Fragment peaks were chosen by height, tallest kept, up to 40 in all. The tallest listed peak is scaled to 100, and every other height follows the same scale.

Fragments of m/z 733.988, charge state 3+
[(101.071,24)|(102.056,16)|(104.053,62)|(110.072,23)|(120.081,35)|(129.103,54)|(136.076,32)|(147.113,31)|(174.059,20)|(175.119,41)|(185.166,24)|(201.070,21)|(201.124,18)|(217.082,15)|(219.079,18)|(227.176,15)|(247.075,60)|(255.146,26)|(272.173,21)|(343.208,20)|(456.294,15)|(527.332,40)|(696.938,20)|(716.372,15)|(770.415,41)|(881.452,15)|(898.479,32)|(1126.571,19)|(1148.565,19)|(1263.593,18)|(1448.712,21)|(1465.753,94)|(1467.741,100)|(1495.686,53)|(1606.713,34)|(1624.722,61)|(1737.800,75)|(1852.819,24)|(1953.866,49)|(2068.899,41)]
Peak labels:
| m/z | ion |
|---|---|
| 101.071 | imm(Q) |
| 102.056 | imm(E) |
| 104.053 | imm(M) |
| 175.119 | y1 |
| 217.082 | internal-DT |
| 219.079 | a2 |
| 247.075 | b2 |
| 255.146 | y2-NH3 |
| 272.173 | y2 |
| 343.208 | y3 |
| 456.294 | y4 |
| 527.332 | y5 |
| 770.415 | y8 |
| 881.452 | y9-NH3 |
| 898.479 | y9 |
| 1126.571 | y11 |
| 1263.593 | y12 |
| 1495.686 | y14 |
| 1606.713 | y15-H2O |
| 1624.722 | y15 |
| 1737.800 | y16 |
| 1852.819 | y17 |
| 1953.866 | y18 |
| 2068.899 | y19 |
Top candidate: MDTDLETMDLDQGGEALAPR + a sodium ion in place of a proton (+21.982 Da) (site open)
Match confidence: 90%
Protein's organism: Homo sapiens

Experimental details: Source organism: Homo sapiens. The enzyme used for digestion was trypsin. Spectra from Q Exactive. Note that fragments of known charge are reported as if singly charged.